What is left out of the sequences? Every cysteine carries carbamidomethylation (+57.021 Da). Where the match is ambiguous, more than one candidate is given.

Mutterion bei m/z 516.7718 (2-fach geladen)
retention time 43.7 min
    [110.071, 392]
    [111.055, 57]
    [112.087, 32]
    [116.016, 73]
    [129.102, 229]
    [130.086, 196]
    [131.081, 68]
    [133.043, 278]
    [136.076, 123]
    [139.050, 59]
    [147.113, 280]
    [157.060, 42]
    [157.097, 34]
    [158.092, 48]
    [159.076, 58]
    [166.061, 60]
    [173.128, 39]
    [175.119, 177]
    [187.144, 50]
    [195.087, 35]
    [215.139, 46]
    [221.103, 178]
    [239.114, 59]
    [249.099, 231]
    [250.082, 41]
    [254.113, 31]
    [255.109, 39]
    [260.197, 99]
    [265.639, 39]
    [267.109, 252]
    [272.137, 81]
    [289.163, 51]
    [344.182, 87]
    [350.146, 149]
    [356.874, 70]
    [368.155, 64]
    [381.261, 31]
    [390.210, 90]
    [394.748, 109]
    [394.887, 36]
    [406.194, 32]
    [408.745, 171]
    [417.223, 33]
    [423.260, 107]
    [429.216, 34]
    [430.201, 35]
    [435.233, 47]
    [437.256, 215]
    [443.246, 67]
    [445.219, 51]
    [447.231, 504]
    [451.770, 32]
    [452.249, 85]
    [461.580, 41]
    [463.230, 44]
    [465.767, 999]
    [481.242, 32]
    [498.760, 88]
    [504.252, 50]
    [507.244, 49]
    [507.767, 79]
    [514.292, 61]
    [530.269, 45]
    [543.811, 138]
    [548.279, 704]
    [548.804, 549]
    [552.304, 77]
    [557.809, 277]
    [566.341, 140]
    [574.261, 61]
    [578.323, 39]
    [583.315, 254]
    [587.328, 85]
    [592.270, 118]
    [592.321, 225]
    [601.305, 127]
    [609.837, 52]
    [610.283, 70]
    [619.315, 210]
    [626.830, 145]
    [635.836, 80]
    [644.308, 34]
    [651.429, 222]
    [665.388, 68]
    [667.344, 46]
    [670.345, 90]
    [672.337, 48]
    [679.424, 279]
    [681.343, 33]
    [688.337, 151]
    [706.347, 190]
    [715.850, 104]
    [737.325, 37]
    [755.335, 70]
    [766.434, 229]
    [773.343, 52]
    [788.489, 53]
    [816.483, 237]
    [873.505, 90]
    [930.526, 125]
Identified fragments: 147.113 y1 +K | 260.197 y2 +L | 423.260 y3 +Y | 552.304 y4 +E | 665.388 y5 +I | 766.434 y6 +T | 452.249 y7++ +H | 267.109 b2 +EH | 368.155 b3 +T | 481.242 b4 +I | 610.283 b5 +E | 773.343 b6 +Y | 129.102 y1-H2O | 130.086 y1-NH3 | 443.246 y7-H2O++ | 249.099 b2-H2O | 350.146 b3-H2O | 463.230 b4-H2O | 592.270 b5-H2O | 755.335 b6-H2O | 239.114 a2 | 507.767 parent-H2O++ | 344.182 int. TIE | 406.194 int. IEY | 507.244 int. TIEY | 110.071 imm. H | 136.076 imm. Y
Plausible peptides:
- EHTIEYLK (99%)
Modifications: none
Molecular formula: C47H73N11O15
Precursor error: +0.3 ppm
Explained intensity: 27%
Bond coverage: 7 of 7
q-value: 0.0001
Taxon: Dehalobacter restrictus

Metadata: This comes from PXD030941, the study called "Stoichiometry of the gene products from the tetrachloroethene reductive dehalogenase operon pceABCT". The sample under study is from Dehalobacter restrictus. The sample was digested using trypsin. Tandem mass spectra were obtained on Orbitrap Exploris 480 by means of HCD fragmentation.